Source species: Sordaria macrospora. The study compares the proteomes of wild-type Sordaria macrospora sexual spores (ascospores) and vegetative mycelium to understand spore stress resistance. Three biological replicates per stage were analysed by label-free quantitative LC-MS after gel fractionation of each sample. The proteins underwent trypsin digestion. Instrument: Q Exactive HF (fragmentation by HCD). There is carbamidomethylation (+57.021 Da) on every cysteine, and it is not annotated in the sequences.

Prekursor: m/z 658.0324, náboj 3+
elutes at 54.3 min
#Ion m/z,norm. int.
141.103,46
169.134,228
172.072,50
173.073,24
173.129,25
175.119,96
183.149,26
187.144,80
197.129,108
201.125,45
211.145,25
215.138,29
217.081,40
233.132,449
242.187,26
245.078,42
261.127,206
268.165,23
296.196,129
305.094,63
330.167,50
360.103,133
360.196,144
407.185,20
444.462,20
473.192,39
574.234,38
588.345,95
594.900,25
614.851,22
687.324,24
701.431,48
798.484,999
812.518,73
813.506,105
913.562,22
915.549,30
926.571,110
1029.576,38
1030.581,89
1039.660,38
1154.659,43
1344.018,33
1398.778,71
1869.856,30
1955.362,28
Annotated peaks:
y1	175.12
y5	588.35
y6	701.43
y7	798.48
y8	926.57
y9	1039.66
y12	1398.78
b2	261.13
b3	360.20
b2-64	197.13
b3-64	296.20
a2	233.13
internal VT-28	173.13
internal PL-28	183.15
internal TL-28	187.14
internal VT	201.13
internal PL	211.15
internal TL	215.14
internal DE-28	217.08
internal LK	242.19
internal DE	245.08
internal TLD	330.17
internal DED	360.10
internal LDED	473.19
Proposed sequence: M[+15.9949]LVTLDEDLKPLTVNVR
Probability: 99%
Also possible: none found
Chemical formula: C86H150N22O28S
Theoretical neutral mass: 1971.0711 Da
Intensity explained: 74%
Bond coverage: 9 of 16
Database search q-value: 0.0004
Source protein: 26S proteasome regulatory subunit RPN1 (SMACR_04798, A0A8S9A7L0)
Residues: 821-837
Organism: Sordaria macrospora
Measured neutral mass: 1971.075 Da